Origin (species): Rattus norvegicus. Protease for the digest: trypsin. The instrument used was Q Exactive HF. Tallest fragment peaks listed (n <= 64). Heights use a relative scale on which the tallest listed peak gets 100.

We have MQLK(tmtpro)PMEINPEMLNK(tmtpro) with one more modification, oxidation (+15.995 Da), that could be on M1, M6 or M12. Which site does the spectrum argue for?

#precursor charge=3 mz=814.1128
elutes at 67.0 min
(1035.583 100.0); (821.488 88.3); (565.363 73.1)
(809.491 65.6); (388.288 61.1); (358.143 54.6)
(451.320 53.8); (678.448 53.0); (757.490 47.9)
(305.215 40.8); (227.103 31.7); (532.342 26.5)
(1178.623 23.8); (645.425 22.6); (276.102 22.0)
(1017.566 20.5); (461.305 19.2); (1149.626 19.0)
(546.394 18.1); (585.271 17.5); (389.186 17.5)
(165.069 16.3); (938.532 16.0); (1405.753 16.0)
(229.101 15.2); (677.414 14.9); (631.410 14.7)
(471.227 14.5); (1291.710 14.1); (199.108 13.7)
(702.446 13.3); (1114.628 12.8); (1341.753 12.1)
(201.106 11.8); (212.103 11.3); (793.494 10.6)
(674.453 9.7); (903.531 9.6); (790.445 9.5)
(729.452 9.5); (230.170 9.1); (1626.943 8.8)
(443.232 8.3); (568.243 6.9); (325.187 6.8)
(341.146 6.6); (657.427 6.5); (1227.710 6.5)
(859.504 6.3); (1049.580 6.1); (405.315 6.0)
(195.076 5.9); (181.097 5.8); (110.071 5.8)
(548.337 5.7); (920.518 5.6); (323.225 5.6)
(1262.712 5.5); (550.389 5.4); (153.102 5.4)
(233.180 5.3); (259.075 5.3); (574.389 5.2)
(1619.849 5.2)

Modification at M1 explains b2 at 276.102, b3 at 389.186 and b4 at 821.488; modification at M6 does not. y4 at 809.491, b4 at 821.488 and y6 at 1035.583: consistent with M1, not with M12. M(ox)QLK(tmtpro)PMEINPEMLNK(tmtpro), with M1 as the site.

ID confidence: 0.99
Peaks accounted for: y6 = 1035.583, b4 = 821.488, y2 = 565.363, y4 = 809.491, internal PME = 358.143, y1 = 451.320, y3 = 678.448, b4-CH4SO = 757.490, tag ion = 305.215, internal PE = 227.103, b7 = 1178.623, b2 = 276.102, y6-H2O = 1017.566, y7 = 1149.626, internal LK(tmtpro) = 546.394, internal PMEIN = 585.271, b3 = 389.186, y5 = 938.532, b9 = 1405.753, internal PM = 229.101, internal PMEI = 471.227, b8 = 1291.710, internal PE-CO = 199.108, b7-CH4SO = 1114.628, b9-CH4SO = 1341.753, internal PM-CO = 201.106, b2-CH4SO = 212.103, a4 = 793.494, internal QLK(tmtpro) = 674.453, internal K(tmtpro)PME = 790.445, b3-CH4SO = 325.187, internal NPE = 341.146, b8-CH4SO = 1227.710, b6 = 1049.580, y2-NH3 = 548.337, y5-H2O = 920.518, y8 = 1262.712, b2-NH3 = 259.075, y11 = 1619.849